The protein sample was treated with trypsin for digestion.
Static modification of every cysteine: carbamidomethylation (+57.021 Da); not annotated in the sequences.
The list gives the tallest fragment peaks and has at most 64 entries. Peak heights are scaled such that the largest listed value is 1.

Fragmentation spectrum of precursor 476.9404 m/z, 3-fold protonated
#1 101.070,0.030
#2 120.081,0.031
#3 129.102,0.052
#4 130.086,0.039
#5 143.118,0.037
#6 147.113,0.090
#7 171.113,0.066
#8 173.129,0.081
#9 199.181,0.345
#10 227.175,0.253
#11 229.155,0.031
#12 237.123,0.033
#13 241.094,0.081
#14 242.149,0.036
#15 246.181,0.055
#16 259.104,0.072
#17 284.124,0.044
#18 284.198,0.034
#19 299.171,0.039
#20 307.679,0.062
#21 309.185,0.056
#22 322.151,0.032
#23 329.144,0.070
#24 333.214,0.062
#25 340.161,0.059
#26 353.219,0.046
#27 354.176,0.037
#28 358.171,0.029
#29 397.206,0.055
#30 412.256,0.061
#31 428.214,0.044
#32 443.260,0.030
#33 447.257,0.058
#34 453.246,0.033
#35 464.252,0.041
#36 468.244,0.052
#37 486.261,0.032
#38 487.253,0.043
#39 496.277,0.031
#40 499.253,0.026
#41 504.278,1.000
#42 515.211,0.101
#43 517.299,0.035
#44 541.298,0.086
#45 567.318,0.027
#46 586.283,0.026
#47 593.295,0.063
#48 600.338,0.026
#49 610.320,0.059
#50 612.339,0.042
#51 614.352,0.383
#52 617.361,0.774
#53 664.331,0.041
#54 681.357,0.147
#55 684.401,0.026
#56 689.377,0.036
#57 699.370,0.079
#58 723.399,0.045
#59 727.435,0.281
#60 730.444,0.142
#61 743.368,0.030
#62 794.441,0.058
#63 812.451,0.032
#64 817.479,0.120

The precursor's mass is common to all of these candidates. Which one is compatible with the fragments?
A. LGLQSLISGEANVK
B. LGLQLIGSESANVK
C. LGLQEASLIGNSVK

Final answer: C, LGLQEASLIGNSVK.

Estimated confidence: very strong, 99%
Assignments:
101.070 → imm(Q)
129.102 → y1-H2O
130.086 → y1-NH3
143.118 → a2
147.113 → y1
171.113 → b2
199.181 → int(LI-CO)
227.175 → int(LI)
229.155 → y2-NH3
241.094 → int(GNS-H2O)
242.149 → int(LQ)
246.181 → y2
259.104 → int(GNS)
284.198 → b3
299.171 → int(GLQ)
309.185 → y6++
329.144 → int(QEA)
333.214 → y3
358.171 → int(GNSV)
412.256 → b4
428.214 → int(GLQE)
447.257 → y4
487.253 → y5-NH3
504.278 → y5
541.298 → b5
600.338 → y6-NH3
612.339 → b6
617.361 → y6
681.357 → b7-H2O
699.370 → b7
730.444 → y7
794.441 → b8-H2O
812.451 → b8
817.479 → y8